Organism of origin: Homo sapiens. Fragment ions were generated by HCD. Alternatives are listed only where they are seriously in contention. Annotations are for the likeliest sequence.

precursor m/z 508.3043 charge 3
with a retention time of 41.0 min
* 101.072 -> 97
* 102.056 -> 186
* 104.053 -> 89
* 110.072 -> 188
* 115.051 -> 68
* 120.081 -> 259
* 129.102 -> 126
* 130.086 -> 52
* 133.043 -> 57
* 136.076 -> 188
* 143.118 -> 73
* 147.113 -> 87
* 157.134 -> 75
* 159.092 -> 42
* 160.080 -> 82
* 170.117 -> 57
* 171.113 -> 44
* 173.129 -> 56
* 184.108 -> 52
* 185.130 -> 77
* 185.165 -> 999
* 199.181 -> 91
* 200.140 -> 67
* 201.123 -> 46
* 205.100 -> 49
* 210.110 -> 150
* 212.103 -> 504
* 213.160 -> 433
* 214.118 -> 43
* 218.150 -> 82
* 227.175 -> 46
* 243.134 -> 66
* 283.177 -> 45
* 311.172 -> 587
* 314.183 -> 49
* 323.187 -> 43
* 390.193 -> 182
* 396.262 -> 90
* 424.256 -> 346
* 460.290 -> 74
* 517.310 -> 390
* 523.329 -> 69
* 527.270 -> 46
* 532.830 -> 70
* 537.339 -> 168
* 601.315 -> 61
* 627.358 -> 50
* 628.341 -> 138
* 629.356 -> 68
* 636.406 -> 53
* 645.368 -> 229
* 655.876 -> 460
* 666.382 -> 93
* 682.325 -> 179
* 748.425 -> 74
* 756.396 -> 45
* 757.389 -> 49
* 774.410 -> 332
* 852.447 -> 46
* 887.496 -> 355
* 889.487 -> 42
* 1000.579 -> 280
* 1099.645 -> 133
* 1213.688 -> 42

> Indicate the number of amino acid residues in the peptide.
The peptide is 14 residues long.

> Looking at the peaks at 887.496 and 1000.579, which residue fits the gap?
gap=113.083; residue=leucine or isoleucine (L/I); residue mass=113.084

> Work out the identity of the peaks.
- 460.290: y4
- 517.310: y5
- 645.368: y6
- 323.187: y6^2+
- 774.410: y7
- 887.496: y8
- 1000.579: y9
- 1099.645: y10
- 1213.688: y11
- 655.876: y12^2+
- 213.160: b2
- 424.256: b4
- 523.329: b5
- 636.406: b6
- 115.051: y1-H2O
- 314.183: y3-H2O
- 628.341: y6-NH3
- 756.396: y7-H2O
- 757.389: y7-NH3
- 185.165: a2
- 396.262: a4
- 184.108: internal-PN-CO
- 199.181: internal-LL-CO
- 200.140: internal-KA
- 212.103: internal-PN
- 214.118: internal-NV
- 227.175: internal-LL
- 243.134: internal-LE
- 311.172: internal-VPN
- 537.339: internal-PNVLL
- 666.382: internal-PNVLLE
- 101.072: immonium Q
- 102.056: immonium E

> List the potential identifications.
IVPNVLLEQGKAKN
Confidence: very strong, 99%

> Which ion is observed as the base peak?
The m/z 185.165 peak is a2, meaning the first 2 residues (IV), charge 1+, minus CO.

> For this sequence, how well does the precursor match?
+2.1 ppm, based on a calculated m/z of 508.3032.